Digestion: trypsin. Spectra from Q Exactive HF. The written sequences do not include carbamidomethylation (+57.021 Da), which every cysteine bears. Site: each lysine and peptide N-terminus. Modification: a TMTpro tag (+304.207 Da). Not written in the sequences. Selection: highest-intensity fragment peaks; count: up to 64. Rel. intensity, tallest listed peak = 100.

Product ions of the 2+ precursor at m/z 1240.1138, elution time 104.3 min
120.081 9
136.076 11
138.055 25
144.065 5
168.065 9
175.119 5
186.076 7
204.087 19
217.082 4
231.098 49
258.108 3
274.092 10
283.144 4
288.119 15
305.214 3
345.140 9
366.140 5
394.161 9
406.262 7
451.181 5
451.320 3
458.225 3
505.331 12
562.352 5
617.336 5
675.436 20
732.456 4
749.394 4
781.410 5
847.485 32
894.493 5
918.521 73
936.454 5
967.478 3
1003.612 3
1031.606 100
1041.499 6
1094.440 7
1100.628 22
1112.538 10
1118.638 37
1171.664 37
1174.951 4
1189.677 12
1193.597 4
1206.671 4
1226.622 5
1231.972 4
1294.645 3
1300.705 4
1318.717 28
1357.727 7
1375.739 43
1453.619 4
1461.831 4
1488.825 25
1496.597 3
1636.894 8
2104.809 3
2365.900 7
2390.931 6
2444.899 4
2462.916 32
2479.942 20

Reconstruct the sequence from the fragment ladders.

Converting the precursor at m/z 1240.1138 (2+) to neutral mass gives 2478.213 Da.

In the b series, reading runs from the N-terminus and begins at a proton (1.007):
b1 406.262: +405.255 = T with the terminal +304.21
b2 505.331: +99.069 = V
b3 562.352: +57.021 = G
b4 675.436: +113.084 = L/I
b5 732.456: +57.020 = G
b6 847.485: +115.029 = D
b7 918.521: +71.036 = A
b8 1031.606: +113.085 = L/I
b9 1118.638: +87.032 = S
b10 1189.677: +71.039 = A
b11 1318.717: +129.040 = E
b12 1375.739: +57.022 = G
b13 1488.825: +113.086 = L/I
Beyond the last b ion, up to the whole peptide (MH+, less water): 972.38 = a gap, left open

These singly charged ions give only part of the sequence: TVGLGDALSAEGL<972.38>. Each L may be isoleucine.

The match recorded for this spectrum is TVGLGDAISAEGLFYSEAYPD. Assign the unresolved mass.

972.38 = FYSEAYPD (calculated 972.387)
Total: 2478.213 Da calculated, 2478.213 Da from the precursor.

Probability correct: 0.99
Assigned peaks: y2 at 231.10; y3 at 394.16; b1 at 406.26; b2 at 505.33; b3 at 562.35; b4 at 675.44; b5 at 732.46; b6 at 847.49; b7 at 918.52; b8 at 1031.61; b9 at 1118.64; b10 at 1189.68; b11 at 1318.72; b12 at 1375.74; b13 at 1488.83; b9-H2O at 1100.63; b10-H2O at 1171.66; b11-H2O at 1300.71; b12-H2O at 1357.73; a8 at 1003.61; SE internal at 217.08; AEG internal at 258.11; SAE internal at 288.12; SAEG internal at 345.14; YSEA internal at 451.18; immonium F at 120.08; immonium Y at 136.08; cleaved tag at 305.21